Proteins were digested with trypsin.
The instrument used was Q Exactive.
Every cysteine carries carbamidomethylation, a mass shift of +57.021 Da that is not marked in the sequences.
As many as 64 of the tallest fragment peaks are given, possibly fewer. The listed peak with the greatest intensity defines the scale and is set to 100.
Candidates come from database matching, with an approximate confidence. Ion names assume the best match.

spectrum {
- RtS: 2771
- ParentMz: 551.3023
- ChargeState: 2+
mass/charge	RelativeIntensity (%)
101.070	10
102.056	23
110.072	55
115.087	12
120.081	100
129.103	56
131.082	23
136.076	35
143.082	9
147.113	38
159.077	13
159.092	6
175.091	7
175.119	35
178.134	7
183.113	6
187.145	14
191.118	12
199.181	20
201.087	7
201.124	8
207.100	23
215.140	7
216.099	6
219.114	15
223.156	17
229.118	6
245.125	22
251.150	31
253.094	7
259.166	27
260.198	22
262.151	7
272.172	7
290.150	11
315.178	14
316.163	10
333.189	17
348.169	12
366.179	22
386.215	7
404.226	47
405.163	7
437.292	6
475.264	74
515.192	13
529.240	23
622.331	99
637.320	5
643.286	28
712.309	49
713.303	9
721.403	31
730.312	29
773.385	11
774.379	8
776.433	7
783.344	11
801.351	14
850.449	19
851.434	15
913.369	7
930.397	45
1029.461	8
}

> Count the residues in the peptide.
9 residues.

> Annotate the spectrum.
mz,ion
110.072,H immonium
120.081,F immonium
129.103,y1-H2O
147.113,y1
187.145,a2
215.140,b2
260.198,y2
637.320,y5
774.379,y6

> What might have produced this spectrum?
ITIHDFDIK
P(correct): 0.98
Probably co-isolated: HLDYNSAEVFAAASR/3 at m/z 550.94, with y1 175.119, b2 251.150, y2 262.151, y3 333.189, b3 366.179, y4 404.226, y5 475.264, b4 529.240, y6 622.331, b5 643.286, y7 721.403, b6 730.312, b7 801.351, y8 850.449, b8 930.397, b9 1029.461